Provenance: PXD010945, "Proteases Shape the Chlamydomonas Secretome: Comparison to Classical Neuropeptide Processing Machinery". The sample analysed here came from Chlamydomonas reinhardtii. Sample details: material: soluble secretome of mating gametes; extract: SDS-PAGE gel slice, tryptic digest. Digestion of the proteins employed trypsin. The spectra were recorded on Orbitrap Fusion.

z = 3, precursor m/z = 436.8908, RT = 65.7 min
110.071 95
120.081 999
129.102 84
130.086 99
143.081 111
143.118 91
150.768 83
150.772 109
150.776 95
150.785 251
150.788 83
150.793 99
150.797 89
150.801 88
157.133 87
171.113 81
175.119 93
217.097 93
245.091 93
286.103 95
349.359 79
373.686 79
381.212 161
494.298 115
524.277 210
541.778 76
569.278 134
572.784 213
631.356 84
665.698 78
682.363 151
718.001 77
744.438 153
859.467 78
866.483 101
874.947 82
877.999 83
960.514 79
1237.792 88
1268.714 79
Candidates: {"FNSTDLHIAYK": "confident"}
Calculated monoisotopic mass: 1307.6510 Da
Error: -0.3 ppm
Cleavages seen: 7 of 10
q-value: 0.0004
Neutral mass: 1307.651 Da
Fragment matches:
* 110.071 = imm. H
* 120.081 = imm. F
* 129.102 = y1-H2O
* 130.086 = y1-NH3
* 245.091 = b2-NH3
* 381.212 = y3
* 494.298 = y4
* 524.277 = y9^2+
* 631.356 = y5
* 744.438 = y6
* 859.467 = y7
* 960.514 = y8